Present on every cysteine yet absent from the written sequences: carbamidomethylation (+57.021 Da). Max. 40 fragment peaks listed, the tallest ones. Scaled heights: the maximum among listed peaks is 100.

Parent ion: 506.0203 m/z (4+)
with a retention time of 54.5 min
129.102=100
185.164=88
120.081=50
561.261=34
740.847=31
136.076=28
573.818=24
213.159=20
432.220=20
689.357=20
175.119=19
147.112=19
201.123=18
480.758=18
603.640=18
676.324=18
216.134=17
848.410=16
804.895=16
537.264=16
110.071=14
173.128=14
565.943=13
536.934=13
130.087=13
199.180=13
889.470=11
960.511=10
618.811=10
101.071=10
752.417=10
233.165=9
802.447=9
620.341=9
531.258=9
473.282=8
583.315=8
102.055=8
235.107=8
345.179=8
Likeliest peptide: VILSKEDFEASLKEAGER
P(correct): 99%
Close rivals: n/a
Molecular formula: C88H145N23O31; Theoretical neutral mass: 2020.0477 Da; Mass error: +2.2 ppm; From protein: Thioredoxin domain-containing protein 2 (TXNDC2, Q86VQ3); Organism: Homo sapiens; Observed mass: 2020.052 Da
Peaks accounted for: {"immonium E": 102.055, "immonium F": 120.081, "internal LS-CO": 173.128, "y1": 175.119, "a2": 185.164, "internal LS": 201.123, "b2": 213.159, "internal SK": 216.134, "y6^2": 345.179, "y4": 432.220, "y9^2": 480.758, "y14^3": 536.934, "y14^3 iso1": 537.264, "y5": 561.261, "y15^3": 565.943, "y16^3": 603.640, "y11^2": 618.811, "y12^2": 676.324, "y6": 689.357, "y13^2": 740.847, "y7": 802.447, "y14^2": 804.895, "y15^2": 848.410, "y8": 889.470, "y9": 960.511}

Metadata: Sample source (organism): Homo sapiens. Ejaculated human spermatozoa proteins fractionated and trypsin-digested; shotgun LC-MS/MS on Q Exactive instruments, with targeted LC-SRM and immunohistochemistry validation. The sample: material: ejaculated spermatozoa. Digested with trypsin. Fragmentation by HCD.